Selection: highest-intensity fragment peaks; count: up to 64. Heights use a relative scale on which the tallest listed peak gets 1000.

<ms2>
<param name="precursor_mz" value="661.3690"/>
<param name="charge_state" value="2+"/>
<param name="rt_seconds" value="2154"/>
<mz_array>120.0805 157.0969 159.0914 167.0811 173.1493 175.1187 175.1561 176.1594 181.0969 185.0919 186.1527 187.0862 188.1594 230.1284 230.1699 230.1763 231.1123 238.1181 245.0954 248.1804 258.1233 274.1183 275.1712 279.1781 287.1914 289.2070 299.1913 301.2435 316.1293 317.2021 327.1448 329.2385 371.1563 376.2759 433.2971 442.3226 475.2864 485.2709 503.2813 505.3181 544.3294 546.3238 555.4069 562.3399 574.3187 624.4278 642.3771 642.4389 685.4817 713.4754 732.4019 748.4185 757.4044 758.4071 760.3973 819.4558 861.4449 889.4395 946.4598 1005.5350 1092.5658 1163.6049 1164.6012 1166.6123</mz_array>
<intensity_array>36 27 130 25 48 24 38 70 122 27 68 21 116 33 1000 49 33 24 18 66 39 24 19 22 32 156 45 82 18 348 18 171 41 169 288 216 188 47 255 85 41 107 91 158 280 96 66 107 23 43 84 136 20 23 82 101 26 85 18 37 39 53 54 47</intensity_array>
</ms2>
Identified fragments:
* 159.0914 = imm(W)
* 230.1284 = int. WA-CO
* 230.1699 = cleaved tag
* 258.1233 = int. WA
* 289.2070 = a(1)
* 316.1293 = int. WE
* 317.2021 = b(1)
* 376.2759 = y(1)
* 433.2971 = y(2)
* 475.2864 = a(2)
* 485.2709 = b(2)-H2O
* 503.2813 = b(2)
* 544.3294 = y(3)-H2O
* 546.3238 = a(3)
* 562.3399 = y(3)
* 574.3187 = b(3)
* 732.4019 = a(4)
* 748.4185 = y(4)
* 760.3973 = b(4)
* 819.4558 = y(5)
* 861.4449 = a(5)
* 889.4395 = b(5)
* 946.4598 = b(6)
* 1005.5350 = y(6)
Peptide: (tmt)-SWAWEGK(tmt) (almost certain, 99%)
Modifications: a TMT 6/10/11-plex tag on the N-terminus and a TMT 6/10/11-plex tag on K7
Molecular formula: C57[13C]8H94N12[15N]2O15
Theoretical neutral mass: 1320.7232 Da
Bond coverage: 6 of 6
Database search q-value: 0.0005
Protein match: Gamma-aminobutyric acid receptor subunit alpha-3 (Gabra3, P20236)
Species: Rattus norvegicus
Precursor neutral mass: 1320.723 Da
Order taken from the database: none

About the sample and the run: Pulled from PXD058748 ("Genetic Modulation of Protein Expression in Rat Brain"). Species sampled: Rattus norvegicus. Experimental condition: material: whole brain. Protease: trypsin. For these measurements the instrument was Orbitrap Fusion and fragmentation was done by HCD.